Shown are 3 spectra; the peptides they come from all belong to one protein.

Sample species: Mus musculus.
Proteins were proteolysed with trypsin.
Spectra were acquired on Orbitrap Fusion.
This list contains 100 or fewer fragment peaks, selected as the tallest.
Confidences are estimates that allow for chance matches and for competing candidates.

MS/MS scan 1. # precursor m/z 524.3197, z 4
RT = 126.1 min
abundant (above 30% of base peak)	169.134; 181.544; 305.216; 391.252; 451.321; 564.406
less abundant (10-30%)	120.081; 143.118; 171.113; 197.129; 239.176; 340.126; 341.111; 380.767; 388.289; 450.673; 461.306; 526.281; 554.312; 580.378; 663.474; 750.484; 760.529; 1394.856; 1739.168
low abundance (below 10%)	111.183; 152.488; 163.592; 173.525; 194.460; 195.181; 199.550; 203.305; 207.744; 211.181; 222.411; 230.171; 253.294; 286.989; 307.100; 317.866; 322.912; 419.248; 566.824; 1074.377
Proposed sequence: AVFK[TMTpro]GGQDNIPVLK[TMTpro]
Confidence in the match: 0.99
Marked peaks:
| m/z | ion |
|---|---|
| 120.08 | imm(F) |
| 143.12 | a2 |
| 171.11 | b2 |
| 305.22 | intact tag |
| 380.77 | y4 2+ |
| 451.32 | y1 |
| 554.31 | b8 2+ |
| 564.41 | y2 |
| 663.47 | y3 |
| 750.48 | b4 |
| 760.53 | y4 |

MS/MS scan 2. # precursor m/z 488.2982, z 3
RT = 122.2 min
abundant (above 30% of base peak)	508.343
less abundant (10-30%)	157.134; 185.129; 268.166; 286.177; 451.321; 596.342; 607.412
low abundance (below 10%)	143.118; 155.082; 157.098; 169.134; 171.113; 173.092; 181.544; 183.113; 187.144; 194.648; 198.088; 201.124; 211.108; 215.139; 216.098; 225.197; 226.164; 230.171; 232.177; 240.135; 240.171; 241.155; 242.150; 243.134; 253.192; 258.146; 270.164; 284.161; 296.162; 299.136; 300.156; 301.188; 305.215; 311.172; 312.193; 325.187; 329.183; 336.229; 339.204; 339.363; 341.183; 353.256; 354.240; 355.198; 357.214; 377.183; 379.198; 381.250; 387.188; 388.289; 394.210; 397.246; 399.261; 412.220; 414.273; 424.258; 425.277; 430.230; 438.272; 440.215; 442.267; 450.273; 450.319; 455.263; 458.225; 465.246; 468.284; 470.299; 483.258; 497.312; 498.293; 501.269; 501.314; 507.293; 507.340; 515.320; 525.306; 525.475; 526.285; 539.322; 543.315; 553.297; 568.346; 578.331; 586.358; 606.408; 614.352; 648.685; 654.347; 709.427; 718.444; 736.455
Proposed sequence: IATLASGLEVGK[TMTpro]
Confidence in the match: 0.99
Marked peaks:
| m/z | ion |
|---|---|
| 143.12 | int. GL-CO |
| 155.08 | int. AT-H2O |
| 157.10 | int. VG |
| 157.13 | a2 |
| 171.11 | int. GL |
| 173.09 | int. AT |
| 185.13 | b2 |
| 187.14 | int. TL-CO |
| 198.09 | int. ASG-H2O |
| 215.14 | int. TL |
| 216.10 | int. ASG |
| 226.16 | y1 2+ |
| 240.14 | int. SGL-H2O |
| 243.13 | int. LE |
| 258.15 | int. SGL |
| 268.17 | b3-H2O |
| 286.18 | b3 |
| 300.16 | int. GLE |
| 305.22 | intact tag |
| 329.18 | int. LASG |
| 357.21 | int. ATLA |
| 381.25 | b4-H2O |
| 387.19 | int. SGLE |
| 399.26 | b4 |
| 425.28 | y5 2+ |
| 451.32 | y1 |
| 470.30 | b5 |
| 508.34 | y2 |
| 539.32 | b6-H2O |
| 586.36 | a7 |
| 596.34 | b7-H2O |
| 607.41 | y3 |
| 614.35 | b7 |
| 709.43 | b8-H2O |
| 718.44 | y4-H2O |
| 736.46 | y4 |

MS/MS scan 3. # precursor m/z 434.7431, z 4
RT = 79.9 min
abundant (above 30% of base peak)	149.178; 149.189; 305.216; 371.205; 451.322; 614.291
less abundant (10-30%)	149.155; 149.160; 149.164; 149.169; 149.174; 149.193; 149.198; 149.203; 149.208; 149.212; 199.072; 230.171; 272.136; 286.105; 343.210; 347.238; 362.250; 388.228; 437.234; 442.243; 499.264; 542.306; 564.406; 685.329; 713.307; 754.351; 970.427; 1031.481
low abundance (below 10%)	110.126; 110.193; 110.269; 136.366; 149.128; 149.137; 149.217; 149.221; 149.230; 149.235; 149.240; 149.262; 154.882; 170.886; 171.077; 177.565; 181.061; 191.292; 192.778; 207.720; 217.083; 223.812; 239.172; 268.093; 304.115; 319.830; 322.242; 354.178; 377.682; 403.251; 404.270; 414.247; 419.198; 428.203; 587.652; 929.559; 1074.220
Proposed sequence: RDVAGDASESALLK[TMTpro]
Confidence in the match: 0.99
Marked peaks:
| m/z | ion |
|---|---|
| 272.14 | b2 |
| 286.11 | int. SES-H2O |
| 304.12 | int. SES |
| 305.22 | intact tag |
| 343.21 | a3 |
| 354.18 | b3-NH3 |
| 371.21 | b3 |
| 377.68 | b8-H2O 2+ |
| 414.25 | a4 |
| 442.24 | b4 |
| 451.32 | y1 |
| 499.26 | b5 |
| 564.41 | y2 |
| 614.29 | b6 |
| 685.33 | b7 |
| 754.35 | b8-H2O |
| 970.43 | b10-H2O |

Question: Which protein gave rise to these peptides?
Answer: Sodium/potassium-transporting ATPase subunit alpha-3 (Atp1a3, Q6PIC6).

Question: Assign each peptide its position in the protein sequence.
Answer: IATLASGLEVGK (260-271), AVFKGGQDNIPVLK (421-434), RDVAGDASESALLK (435-448).

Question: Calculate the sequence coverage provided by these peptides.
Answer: Residues covered: 40; residues in the protein: 1013; coverage: 4%.